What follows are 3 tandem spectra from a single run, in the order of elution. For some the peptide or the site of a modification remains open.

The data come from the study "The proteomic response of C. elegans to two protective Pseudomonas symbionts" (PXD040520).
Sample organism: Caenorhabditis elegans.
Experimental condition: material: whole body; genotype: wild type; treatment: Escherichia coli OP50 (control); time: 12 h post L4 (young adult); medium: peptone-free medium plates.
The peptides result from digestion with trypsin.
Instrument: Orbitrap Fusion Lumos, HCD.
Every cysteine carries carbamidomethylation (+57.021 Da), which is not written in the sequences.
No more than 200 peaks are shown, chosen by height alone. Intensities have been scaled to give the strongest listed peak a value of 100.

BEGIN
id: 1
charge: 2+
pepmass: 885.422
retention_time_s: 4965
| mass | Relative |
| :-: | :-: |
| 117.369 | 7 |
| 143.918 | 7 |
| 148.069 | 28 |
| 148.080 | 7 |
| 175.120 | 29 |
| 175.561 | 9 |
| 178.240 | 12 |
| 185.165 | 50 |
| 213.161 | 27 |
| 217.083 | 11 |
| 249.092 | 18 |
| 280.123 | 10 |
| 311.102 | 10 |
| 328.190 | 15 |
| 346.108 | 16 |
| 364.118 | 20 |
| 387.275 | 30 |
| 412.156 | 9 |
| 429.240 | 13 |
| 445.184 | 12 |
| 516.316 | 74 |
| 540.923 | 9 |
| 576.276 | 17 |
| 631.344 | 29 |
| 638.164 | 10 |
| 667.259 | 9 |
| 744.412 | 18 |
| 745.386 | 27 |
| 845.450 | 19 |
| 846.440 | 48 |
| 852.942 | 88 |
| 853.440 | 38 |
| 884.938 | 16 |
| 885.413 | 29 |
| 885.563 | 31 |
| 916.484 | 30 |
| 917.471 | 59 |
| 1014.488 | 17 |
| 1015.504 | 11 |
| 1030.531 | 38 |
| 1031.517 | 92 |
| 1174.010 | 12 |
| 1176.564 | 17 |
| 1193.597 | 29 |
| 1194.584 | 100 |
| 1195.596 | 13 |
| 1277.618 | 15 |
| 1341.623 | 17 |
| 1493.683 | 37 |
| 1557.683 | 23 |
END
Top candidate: IVDTM[Oxidation]YNATNN[Deamidated]ELVR
Match confidence: almost certain, 98%
Molecular formula: C74H120N20O28S
Explained intensity: 60%
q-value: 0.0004
Protein match: Small ribosomal subunit protein eS8 (rps-8, P48156)
Measured neutral mass: 1768.829 Da
Explained peaks:
y1	175.120
a2	185.165
b2	213.161
internal DT	217.083
internal TM[Oxidation]	249.092
b3	328.190
internal DTM[Oxidation]-H2O	346.108
internal DTM[Oxidation]	364.118
y3	387.275
internal TM[Oxidation]Y	412.156
b4	429.240
y4	516.316
b5	576.276
y5	631.344
y6	745.386
y7	846.440
y8	917.471
y9-NH3	1014.488
y9	1031.517
y10-H2O	1176.564
y10	1194.584
y10+i	1195.596
y11-CH4SO	1277.618
y11	1341.623
y13	1557.683

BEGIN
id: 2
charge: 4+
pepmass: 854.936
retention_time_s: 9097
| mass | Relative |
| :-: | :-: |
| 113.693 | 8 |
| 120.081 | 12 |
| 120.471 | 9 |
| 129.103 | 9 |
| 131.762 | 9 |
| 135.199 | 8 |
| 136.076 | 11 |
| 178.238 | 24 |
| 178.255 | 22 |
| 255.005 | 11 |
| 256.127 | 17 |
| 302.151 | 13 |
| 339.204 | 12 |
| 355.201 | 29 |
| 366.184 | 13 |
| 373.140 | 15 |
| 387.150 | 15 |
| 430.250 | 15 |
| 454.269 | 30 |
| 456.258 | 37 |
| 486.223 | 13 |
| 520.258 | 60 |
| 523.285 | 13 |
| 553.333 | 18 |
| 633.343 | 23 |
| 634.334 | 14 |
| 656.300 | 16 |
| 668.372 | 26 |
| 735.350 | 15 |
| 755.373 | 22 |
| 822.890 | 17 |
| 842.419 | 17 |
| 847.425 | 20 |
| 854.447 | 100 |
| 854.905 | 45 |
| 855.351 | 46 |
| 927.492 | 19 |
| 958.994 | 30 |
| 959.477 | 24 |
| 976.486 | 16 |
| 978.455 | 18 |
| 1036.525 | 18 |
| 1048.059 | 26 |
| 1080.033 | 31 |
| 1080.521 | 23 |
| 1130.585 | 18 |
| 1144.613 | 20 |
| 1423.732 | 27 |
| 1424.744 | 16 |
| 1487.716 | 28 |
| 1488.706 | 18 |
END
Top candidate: ESTSVGLSVLGQVAGNPGFKPWEVEDVLPTM[Oxidation]R picked at isotope +1
Match confidence: about even, 55%
Measured neutral mass: 3415.715 Da (M+1 peak)
Explained peaks:
imm(F)	120.081
internal PGF	302.151
b4-H2O	387.150
internal PGFK	430.250
y4-CH4SO	456.258
b5-H2O	486.223
y4	520.258
y5	633.343
y12-H2O(2+)	735.350
b9-H2O	842.419
y7	847.425
y16(2+)	958.994
y8	976.486
y19(2+)	1080.033
y12-CH4SO	1423.732
y12-CH4SO+i	1424.744
y12	1487.716

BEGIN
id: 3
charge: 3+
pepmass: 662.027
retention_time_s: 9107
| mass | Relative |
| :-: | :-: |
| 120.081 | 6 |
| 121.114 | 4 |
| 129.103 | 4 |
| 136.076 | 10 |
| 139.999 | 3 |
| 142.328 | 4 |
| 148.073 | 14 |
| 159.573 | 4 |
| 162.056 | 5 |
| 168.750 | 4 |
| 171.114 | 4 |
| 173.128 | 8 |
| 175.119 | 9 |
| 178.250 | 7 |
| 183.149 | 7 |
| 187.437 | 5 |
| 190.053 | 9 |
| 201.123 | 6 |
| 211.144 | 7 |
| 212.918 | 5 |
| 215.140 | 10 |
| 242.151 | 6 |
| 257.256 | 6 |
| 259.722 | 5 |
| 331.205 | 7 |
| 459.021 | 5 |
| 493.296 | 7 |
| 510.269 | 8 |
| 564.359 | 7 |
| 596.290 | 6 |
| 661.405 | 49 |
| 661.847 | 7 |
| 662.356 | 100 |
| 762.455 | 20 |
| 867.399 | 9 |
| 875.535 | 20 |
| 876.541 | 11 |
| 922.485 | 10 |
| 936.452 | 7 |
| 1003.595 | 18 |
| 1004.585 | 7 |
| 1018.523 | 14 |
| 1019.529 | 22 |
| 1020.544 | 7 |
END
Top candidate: TVM[Oxidation]FGVDTLQLTPLLYR picked at isotope +1
Match confidence: almost certain, 99%
Molecular formula: C91H147N21O26S
Explained intensity: 27%
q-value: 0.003
Protein match: Uncharacterized helicase C28H8.3 (C28H8.3, Q09475)
Measured neutral mass: 1983.059 Da (M+1 peak)
Explained peaks:
imm(F)	120.081
imm(Y)	136.076
a2	173.128
y1	175.119
b2	201.123
y5(2+)	331.205
y8-H2O(2+)	493.296
y6	762.455
b8	867.399
y7	875.535
y7+i	876.541
y8	1003.595